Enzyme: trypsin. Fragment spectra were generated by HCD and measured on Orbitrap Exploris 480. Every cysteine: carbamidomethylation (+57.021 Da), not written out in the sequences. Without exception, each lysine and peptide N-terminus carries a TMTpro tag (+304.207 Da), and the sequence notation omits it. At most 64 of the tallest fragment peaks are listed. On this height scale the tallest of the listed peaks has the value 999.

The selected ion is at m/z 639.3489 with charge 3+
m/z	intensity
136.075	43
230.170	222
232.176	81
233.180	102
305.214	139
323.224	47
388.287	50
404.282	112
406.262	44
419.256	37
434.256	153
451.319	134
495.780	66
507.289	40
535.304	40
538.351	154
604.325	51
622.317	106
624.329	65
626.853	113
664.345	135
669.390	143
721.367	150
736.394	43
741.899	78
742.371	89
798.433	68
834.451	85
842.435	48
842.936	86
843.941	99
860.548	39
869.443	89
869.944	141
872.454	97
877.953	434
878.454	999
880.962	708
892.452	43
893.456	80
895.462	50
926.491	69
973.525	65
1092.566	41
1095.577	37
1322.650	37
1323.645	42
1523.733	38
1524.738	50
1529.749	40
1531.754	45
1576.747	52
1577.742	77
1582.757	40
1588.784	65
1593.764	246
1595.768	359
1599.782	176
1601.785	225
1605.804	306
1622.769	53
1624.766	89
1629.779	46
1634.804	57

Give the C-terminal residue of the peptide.
K (lysine).

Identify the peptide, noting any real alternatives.
  ETEGLRQEMSK (0.99)

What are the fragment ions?
whole tag 305.214
a1 406.262
b1 434.256
y1 451.319
b6^2+ 495.780
b2 535.304
y2 538.351
b8^2+ 624.329
y8^2+ 626.853
b3 664.345
y3 669.390
b4 721.367
y10^2+ 741.899
y4 798.433
b5 834.451
y5 926.491
b6-NH3 973.525

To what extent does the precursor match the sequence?
Calc. m/z 639.3516, error -4.2 ppm.